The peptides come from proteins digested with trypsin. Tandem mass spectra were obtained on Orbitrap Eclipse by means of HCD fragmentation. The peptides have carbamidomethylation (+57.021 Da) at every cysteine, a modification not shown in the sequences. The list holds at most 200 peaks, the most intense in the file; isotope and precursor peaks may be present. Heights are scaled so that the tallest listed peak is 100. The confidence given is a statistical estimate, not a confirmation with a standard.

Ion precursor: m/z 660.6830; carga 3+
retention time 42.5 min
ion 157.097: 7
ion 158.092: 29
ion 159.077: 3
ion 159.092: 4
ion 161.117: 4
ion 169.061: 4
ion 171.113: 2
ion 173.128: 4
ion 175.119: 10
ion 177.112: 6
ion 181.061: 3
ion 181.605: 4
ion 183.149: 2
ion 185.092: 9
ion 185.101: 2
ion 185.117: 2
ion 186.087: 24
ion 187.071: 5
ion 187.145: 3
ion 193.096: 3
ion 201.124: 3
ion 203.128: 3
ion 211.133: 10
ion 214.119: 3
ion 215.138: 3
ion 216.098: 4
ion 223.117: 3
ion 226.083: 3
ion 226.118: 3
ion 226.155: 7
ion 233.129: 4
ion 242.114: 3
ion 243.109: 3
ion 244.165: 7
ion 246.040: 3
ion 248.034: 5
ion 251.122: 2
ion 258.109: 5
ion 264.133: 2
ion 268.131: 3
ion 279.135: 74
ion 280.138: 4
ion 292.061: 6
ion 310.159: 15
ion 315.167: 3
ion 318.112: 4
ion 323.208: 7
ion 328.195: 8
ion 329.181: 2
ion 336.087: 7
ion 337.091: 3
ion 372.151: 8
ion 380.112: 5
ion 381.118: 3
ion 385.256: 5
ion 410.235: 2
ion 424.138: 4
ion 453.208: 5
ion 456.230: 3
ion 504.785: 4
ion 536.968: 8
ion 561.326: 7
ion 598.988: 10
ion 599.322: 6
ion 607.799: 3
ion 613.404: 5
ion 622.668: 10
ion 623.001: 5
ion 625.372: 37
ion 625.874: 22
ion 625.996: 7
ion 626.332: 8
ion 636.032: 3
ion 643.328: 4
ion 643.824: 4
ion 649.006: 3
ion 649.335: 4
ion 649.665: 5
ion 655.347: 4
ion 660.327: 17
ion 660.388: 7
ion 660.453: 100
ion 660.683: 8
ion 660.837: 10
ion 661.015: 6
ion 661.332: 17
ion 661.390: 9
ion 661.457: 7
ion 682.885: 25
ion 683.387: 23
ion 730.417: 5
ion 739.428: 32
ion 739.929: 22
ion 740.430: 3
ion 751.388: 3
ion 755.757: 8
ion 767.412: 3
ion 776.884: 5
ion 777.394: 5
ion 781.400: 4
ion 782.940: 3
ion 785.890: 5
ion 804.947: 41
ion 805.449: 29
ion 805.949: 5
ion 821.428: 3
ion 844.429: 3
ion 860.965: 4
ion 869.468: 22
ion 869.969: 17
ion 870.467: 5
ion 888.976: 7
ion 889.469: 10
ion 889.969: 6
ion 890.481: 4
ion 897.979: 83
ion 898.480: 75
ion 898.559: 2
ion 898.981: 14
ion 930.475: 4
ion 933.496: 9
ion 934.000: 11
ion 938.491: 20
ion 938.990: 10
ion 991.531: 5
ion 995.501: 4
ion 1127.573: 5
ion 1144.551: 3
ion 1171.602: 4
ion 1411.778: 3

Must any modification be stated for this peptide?
No modifications to list.

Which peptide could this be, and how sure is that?
NAGEMIDKLTLTFNRTR
Estimated confidence: very high

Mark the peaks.
y_1 175.119 | y_8^2+ 504.785 | y_9^2+ 561.326 | y_10^2+ 625.372 | y_11^2+ 682.885 | y_12^2+ 739.428 | y_13^2+ 804.947 | y_14^2+ 869.468 | y_15^2+ 897.979 | y_15^3+ 598.988 | y_16^2+ 933.496 | y_16^3+ 622.668 | b_2 186.087 | b_3 243.109 | b_4 372.151 | y_6-NH3 777.394 | y_8-NH3 991.531 | y_12-H2O^2+ 730.417 | y_15-H2O^2+ 888.976 | y_15-NH3^2+ 889.469 | b_2-NH3 169.061 | b_3-NH3 226.083 | b_15-NH3^2+ 844.429 | a_2 158.092 | precursor^3+ 660.683 | GE-CO internal 159.077 | GE internal 187.071 | LT-CO internal 187.145 | LT internal 215.138 | AGE internal 258.109 | GEM internal 318.112 | y_15^3+ 13C 599.322 | y_16^3+ 13C 623.001 | y_10^2+ 13C 625.874 | precursor^3+ 13C 661.015 | y_11^2+ 13C 683.387 | y_12^2+ 13C 739.929 | y_12^2+ 13C2 740.430 | y_13^2+ 13C 805.449 | y_13^2+ 13C2 805.949 | y_14^2+ 13C 869.969 | y_14^2+ 13C2 870.467 | y_15-NH3^2+ 13C 889.969 | y_15^2+ 13C 898.480 | y_15^2+ 13C2 898.981 | y_16^2+ 13C 934.000